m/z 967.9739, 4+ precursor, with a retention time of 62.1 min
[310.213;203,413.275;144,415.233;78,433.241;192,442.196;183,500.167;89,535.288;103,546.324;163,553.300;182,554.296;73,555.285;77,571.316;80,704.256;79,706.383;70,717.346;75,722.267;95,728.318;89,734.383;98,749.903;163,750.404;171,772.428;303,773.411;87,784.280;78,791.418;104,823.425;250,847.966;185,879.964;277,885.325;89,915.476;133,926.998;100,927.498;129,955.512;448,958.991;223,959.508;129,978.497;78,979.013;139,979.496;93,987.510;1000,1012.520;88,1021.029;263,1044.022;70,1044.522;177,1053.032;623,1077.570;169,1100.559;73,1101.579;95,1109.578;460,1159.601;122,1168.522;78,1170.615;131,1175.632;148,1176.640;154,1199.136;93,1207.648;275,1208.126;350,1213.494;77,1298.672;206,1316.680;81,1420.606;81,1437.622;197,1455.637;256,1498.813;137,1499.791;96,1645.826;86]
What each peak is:
* 310.213 = int. PVI
* 415.233 = y4-H2O
* 433.241 = y4
* 546.324 = y5
* 553.300 = b5-H2O
* 571.316 = b5
* 706.383 = y12^2
* 717.346 = b6-NH3
* 734.383 = b6
* 749.903 = y13^2
* 750.404 = y13^2 iso1
* 772.428 = y7
* 791.418 = y14-CH4SO^2
* 823.425 = y14^2
* 847.966 = y15-CH4SO^2
* 879.964 = y15^2
* 915.476 = y16^2
* 926.998 = y17-CH4SO^2
* 927.498 = y17-CH4SO^2 iso1
* 955.512 = y18-CH4SO^2
* 958.991 = y17^2
* 978.497 = y18-H2O^2
* 979.013 = y18-NH3^2
* 987.510 = y18^2
* 1021.029 = y19-CH4SO^2
* 1044.022 = y19-H2O^2
* 1044.522 = y19-NH3^2
* 1053.032 = y19^2
* 1077.570 = y20-CH4SO^2
* 1100.559 = y20-H2O^2
* 1109.578 = y20^2
* 1170.615 = y10
* 1175.632 = y22-CH4SO^2
* 1199.136 = y22-NH3^2
* 1207.648 = y22^2
* 1298.672 = y11
* 1437.622 = b13-H2O
* 1455.637 = b13
* 1498.813 = y13
* 1645.826 = y14
Proposed sequence: ELLNTYGFEGDDTPVIMGSALM(ox)SLQNQRPEIGTQK (99%)
Monoisotopic mass: 3867.8659 Da
Cleavages seen: 17 of 34
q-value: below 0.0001
Protein: Elongation factor Tu (FUG_LOCUS122190, A0A2H3HLZ4)
Species: Gibberella zeae
Observed mass: 3867.866 Da
Order not fixed by the main ion series: E1-T5, G7-T13, P14-V15, N26-R28, P29-E30, G32-K35

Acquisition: The sample material stems from Fusarium graminearum. The sample: extract: stress granule-enriched fraction. Protease used: trypsin. Spectrometer: Q Exactive.